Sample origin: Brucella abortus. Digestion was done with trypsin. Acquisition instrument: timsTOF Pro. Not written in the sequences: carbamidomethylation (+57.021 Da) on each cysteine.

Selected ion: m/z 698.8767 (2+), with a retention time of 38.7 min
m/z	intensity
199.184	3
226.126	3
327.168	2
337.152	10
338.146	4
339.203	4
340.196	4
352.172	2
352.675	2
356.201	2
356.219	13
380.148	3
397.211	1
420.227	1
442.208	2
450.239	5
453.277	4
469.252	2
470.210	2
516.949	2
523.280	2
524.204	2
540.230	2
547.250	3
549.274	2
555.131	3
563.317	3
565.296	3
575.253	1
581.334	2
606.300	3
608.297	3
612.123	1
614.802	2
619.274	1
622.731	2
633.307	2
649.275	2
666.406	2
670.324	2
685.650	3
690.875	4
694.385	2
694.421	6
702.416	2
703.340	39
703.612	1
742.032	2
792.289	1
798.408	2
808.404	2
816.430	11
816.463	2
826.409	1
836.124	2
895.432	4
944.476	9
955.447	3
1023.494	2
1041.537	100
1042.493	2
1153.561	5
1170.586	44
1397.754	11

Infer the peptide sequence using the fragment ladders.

Precursor m/z 698.8767, charge 2+, neutral mass 1395.739 Da.

In the y series, reading runs from the C-terminus and begins at water plus a proton (19.018):
y(n) 420.227: +401.209 = a gap, not read here
y(n) 549.274: +129.047 = E
y(n) 606.300: +57.026 = G
y(n) 703.340: +97.040 = P
y(n) 816.430: +113.090 = L/I
y(n) 944.476: +128.046 = Q
y(n) 1041.537: +97.061 = P
y(n) 1170.586: +129.049 = E
Difference between MH+ and the last y ion: 226.16 = perhaps L/I + L/I

Beginning at a proton (1.007), read the b ions from the N-terminus:
b(n) 356.219: +355.212 = a gap, not read here
b(n) 453.277: +97.058 = P
b(n) 581.334: +128.057 = Q
b(n) 694.421: +113.087 = L/I

Result: [226.16 Da]EPQLPGE[401.209 Da], incomplete where a mass is shown. Leu and Ile weigh the same, so both are written L.

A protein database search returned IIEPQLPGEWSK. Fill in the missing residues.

Gap 226.16 -> II (226.168)
Gap 401.209 -> WSK (401.206)
Whole peptide: calculated 1395.740 Da, measured 1395.739.

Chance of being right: 99%
Ion assignments: 199.184 a2; 339.203 int. PQL; 352.172 y6^2; 356.219 b3; 397.211 int. LPGE; 420.227 y3; 453.277 b4; 470.210 int. PGEW; 549.274 y4; 563.317 b5-H2O; 581.334 b5; 606.300 y5; 694.421 b6; 703.340 y6; 798.408 y7-H2O; 816.430 y7; 944.476 y8; 1041.537 y9; 1153.561 y10-NH3; 1170.586 y10